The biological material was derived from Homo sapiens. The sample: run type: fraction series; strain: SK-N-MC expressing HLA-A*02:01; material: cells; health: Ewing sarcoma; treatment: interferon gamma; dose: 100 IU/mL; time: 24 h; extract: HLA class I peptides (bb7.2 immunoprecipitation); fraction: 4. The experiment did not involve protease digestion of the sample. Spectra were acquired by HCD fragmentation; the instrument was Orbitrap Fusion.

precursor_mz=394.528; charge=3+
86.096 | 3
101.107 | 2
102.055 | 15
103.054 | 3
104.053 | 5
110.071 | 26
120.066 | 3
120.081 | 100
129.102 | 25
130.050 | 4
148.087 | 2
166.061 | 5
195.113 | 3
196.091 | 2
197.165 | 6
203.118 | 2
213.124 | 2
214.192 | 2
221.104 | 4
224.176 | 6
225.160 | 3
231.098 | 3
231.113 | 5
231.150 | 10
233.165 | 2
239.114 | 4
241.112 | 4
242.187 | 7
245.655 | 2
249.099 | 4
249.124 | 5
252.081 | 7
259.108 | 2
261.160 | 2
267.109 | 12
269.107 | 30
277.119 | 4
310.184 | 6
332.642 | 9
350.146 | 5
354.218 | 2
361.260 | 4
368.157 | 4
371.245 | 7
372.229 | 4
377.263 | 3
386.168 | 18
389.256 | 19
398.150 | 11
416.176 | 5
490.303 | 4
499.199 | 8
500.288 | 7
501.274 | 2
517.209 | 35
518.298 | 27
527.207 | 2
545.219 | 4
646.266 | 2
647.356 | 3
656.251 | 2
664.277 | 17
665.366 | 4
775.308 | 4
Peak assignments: 86.096: immonium L/I, 101.107: a1, 102.055: y1-H2O, 104.053: immonium M, 110.071: immonium H, 120.066: y1, 120.081: immonium F, 214.192: a2, 224.176: b2-H2O, 225.160: b2-NH3, 231.098: y2-H2O, 233.165: int LF-CO, 239.114: int HE-CO, 241.112: int MH-CO, 242.187: b2, 249.099: int HE-H2O, 249.124: int FE-CO, 259.108: y4(2+), 261.160: int LF, 267.109: int HE, 269.107: int MH, 277.119: int FE, 332.642: y5(2+), 361.260: a3, 368.157: y3-H2O, 371.245: b3-H2O, 372.229: b3-NH3, 386.168: y3, 389.256: b3, 398.150: int MHE, 416.176: int FMH, 490.303: a4, 499.199: y4-H2O, 500.288: b4-H2O, 501.274: b4-NH3, 517.209: y4, 518.298: b4, 545.219: int EFMH, 646.266: y5-H2O, 647.356: b5-H2O, 664.277: y5, 665.366: b5, 775.308: y6-H2O
Best hit: KLFEFMHET (0.99)
PTMs: none
Theoretical neutral mass: 1180.5587 Da
Bond coverage: 6 of 8
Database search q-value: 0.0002
Residues whose order the peaks leave open: K1-L2, H7-E8